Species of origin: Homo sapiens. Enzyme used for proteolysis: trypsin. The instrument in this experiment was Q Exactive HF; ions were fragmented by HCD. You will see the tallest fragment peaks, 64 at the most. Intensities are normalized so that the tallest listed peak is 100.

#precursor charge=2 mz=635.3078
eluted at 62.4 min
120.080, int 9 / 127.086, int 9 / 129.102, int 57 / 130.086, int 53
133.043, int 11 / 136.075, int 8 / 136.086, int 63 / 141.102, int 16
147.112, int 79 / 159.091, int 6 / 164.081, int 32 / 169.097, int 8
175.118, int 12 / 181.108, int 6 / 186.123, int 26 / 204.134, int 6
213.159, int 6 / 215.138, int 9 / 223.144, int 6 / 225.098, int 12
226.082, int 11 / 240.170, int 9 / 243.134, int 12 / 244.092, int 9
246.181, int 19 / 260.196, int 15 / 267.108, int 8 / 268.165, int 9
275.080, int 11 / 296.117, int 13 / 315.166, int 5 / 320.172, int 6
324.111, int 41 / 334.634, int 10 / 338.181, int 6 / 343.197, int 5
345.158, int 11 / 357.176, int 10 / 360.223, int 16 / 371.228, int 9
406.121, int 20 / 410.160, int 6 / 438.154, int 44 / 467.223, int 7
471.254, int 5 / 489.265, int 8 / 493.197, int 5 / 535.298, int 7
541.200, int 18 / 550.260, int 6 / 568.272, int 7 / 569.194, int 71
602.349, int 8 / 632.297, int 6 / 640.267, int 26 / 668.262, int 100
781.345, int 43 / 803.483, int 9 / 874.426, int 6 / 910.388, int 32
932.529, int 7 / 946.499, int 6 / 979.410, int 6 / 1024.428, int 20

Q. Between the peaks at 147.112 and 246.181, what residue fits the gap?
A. Peak-to-peak difference 99.069; matches valine (V), residue mass 99.068.

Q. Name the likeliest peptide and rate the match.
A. (+26)-HC(cam)NMVLENVK (90%)

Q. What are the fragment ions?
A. {"129.102": "y1-H2O+", "130.086": "y1-NH3+", "133.043": "imm(C(cam))", "136.086": "a1+", "147.112": "y1+", "164.081": "b1+", "213.159": "VL internal", "215.138": "LE-CO internal", "226.082": "EN-H2O internal", "243.134": "LE internal", "244.092": "EN internal", "246.181": "y2+", "275.080": "C(cam)N internal", "296.117": "a2+", "324.111": "b2+", "334.634": "b5++", "343.197": "y3-NH3+", "345.158": "NMV internal", "357.176": "LEN internal", "360.223": "y3+", "406.121": "C(cam)NM internal", "410.160": "a3+", "438.154": "b3+", "471.254": "y4-H2O+", "489.265": "y4+", "541.200": "a4+", "569.194": "b4+", "602.349": "y5+", "640.267": "a5+", "668.262": "b5+", "781.345": "b6+", "910.388": "b7+", "946.499": "y8+", "1024.428": "b8+"}

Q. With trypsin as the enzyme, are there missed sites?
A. None present.

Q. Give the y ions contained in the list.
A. y1, y2, y3, y4, y5 and y8.

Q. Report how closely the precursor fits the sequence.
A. We calculate m/z 635.3076, so the error is +0.4 ppm.

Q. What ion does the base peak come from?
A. Peak at m/z 668.262, assigned b5+: the first 5 residues (HCNMV), charge 1+.